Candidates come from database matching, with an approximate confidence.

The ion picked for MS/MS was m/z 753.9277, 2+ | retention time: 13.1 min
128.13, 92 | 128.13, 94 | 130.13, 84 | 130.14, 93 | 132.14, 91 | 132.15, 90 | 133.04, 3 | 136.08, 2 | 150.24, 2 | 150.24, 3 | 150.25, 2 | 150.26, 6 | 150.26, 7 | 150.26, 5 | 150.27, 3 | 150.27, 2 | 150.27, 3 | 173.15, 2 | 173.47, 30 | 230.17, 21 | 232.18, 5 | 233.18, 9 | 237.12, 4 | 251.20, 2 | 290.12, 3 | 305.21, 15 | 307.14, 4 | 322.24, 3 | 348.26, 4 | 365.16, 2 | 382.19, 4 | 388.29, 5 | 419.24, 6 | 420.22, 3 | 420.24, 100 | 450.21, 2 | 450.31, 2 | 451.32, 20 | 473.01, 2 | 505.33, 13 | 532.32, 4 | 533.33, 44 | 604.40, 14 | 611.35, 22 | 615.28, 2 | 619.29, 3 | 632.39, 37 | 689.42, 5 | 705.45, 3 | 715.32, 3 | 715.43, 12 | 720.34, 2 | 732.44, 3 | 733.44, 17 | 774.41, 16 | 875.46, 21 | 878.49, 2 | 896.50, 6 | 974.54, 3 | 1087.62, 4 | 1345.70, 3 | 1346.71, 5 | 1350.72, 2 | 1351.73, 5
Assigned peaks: 451.32 y1 +K[+304.2054]; 611.35 y2 +C[+57.0215]; 774.41 y3 +Y; 875.46 y4 +T; 974.54 y5 +V; 1087.62 y6 +L; 420.24 b1 +[+304.2054]-D; 533.33 b2 +L; 632.39 b3 +V; 733.44 b4 +T; 896.50 b5 +Y; 715.43 b4-H2O; 878.49 b5-H2O; 505.33 a2; 604.40 a3; 705.45 a4; 133.04 immonium C(cam); 136.08 immonium Y; 305.21 cleaved tag
Candidates, best first:
1) [+304.2054]-DLVTYC[+57.0215]K[+304.2054] [firm]
Elemental formula: C53[13C]14H111N15[15N]2O19S
Monoisotopic mass: 1505.8373 Da
Error: +2.3 ppm
Intensity explained: 33%
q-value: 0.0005
Protein's organism: Saccharomyces cerevisiae
Neutral mass: 1505.841 Da
Order taken from the database: none

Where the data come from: This one is from Saccharomyces cerevisiae. The study presents a quality control platform for isobaric-tag (TMTpro) quantification built on a Triple Knock-Out yeast digest standard, in which knockout channels reveal ratio compression from ion interference. Labelled standard digests are acquired with different acquisition methods to compare interference and instrument performance. The digest was prepared with trypsin. The technique used to fragment the peptides was HCD.